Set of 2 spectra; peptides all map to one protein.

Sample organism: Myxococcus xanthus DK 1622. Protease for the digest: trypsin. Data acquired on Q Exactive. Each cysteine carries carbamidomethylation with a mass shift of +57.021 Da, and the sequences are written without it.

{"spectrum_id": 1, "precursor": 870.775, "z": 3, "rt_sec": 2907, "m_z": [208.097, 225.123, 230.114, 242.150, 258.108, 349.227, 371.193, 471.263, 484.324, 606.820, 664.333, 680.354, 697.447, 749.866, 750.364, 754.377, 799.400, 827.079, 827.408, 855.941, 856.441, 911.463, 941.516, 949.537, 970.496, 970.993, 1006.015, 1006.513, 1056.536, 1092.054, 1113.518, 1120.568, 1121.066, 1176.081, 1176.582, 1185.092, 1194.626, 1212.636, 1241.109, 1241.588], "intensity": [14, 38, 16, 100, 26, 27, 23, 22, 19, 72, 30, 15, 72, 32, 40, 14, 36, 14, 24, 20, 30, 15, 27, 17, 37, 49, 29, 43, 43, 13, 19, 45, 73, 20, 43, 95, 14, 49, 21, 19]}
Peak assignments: 242.150 -> b2, 1185.092 -> y23(2+), 1121.066 -> y22(2+)+i, 606.820 -> y11(2+), 697.447 -> y6, 970.993 -> y18(2+)+i, 1212.636 -> y11, 1120.568 -> y22(2+), 1006.513 -> y19(2+)+i, 1176.582 -> y23-NH3(2+), 1056.536 -> y9, 750.364 -> y14(2+)+i, 225.123 -> b2-NH3, 970.496 -> y18(2+), 799.400 -> y15(2+), 749.866 -> y14(2+), 664.333 -> y12(2+), 856.441 -> y16(2+)+i, 1006.015 -> y19(2+), 349.227 -> y6(2+), 941.516 -> y8, 258.108 -> internal-QE, 371.193 -> b3, 471.263 -> y8(2+), 1176.081 -> y23-H2O(2+), 855.941 -> y16(2+), 484.324 -> y4, 230.114 -> internal-TQ, 911.463 -> y17-NH3(2+), 1194.626 -> y11-H2O, 754.377 -> b8-H2O, 1092.054 -> y21(2+)
Putative peptide: IQEGATATQIVGNDGVDEN(deam)GRPIVR (99%)

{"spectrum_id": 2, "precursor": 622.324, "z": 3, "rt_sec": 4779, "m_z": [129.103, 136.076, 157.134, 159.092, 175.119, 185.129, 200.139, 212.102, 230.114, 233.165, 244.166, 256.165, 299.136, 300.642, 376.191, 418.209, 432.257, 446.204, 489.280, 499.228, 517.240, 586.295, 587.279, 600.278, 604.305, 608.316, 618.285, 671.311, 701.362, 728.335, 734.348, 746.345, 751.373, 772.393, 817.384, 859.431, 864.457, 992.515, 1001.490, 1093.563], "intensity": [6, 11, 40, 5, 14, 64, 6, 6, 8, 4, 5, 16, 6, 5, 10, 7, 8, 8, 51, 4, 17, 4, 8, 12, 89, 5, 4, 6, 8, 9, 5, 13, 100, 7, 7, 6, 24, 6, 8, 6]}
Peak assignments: 751.373 -> y7, 604.305 -> y6, 185.129 -> b2, 489.280 -> y5, 157.134 -> a2, 864.457 -> y8, 517.240 -> internal-PSGGFA, 256.165 -> b3, 175.119 -> y1, 376.191 -> y7(2+), 230.114 -> internal-TQ, 587.279 -> y6-NH3, 701.362 -> b8, 446.204 -> internal-PSGGF, 432.257 -> y4, 772.393 -> b9, 992.515 -> y9, 1093.563 -> y10, 299.136 -> internal-PSGG, 212.102 -> internal-TQ-H2O, 734.348 -> y7-NH3, 586.295 -> y6-H2O
Putative peptide: ALAPSGGFATQIFN(deam)GGSLR (99%)

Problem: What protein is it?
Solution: TonB-dependent receptor (MXAN_4746, Q1D365).

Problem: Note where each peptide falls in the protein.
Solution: ALAPSGGFATQIFNGGSLR (704-722), IQEGATATQIVGNDGVDENGRPIVR (776-800).

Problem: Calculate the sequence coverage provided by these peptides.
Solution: Sequence coverage: 44/956 residues, 5%.